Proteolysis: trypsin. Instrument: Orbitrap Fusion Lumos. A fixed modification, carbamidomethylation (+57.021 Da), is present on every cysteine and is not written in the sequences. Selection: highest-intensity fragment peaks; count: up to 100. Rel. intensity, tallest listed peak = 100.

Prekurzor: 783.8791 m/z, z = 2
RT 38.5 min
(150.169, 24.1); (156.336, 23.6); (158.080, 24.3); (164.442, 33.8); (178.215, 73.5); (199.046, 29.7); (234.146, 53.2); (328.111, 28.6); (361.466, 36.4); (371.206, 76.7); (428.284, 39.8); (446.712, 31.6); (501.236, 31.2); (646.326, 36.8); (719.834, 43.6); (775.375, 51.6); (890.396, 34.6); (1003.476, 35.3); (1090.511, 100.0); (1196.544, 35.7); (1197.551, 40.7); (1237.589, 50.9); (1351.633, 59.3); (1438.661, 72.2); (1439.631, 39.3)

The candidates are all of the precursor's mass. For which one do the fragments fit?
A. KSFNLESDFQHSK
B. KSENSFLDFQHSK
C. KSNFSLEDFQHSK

C; KSNFSLEDFQHSK. How many b and y ions does each candidate match? 8 for A, 7 for B and 11 for C.

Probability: 0.99
Peak assignments: y2+ = 234.146, y3+ = 371.206, y5+ = 646.326, y12++ = 719.834, prec-NH3++ = 775.375, y7+ = 890.396, y8+ = 1003.476, y9+ = 1090.511, b10+ = 1196.544, b10+ 13C = 1197.551, y10+ = 1237.589, y11+ = 1351.633, y12+ = 1438.661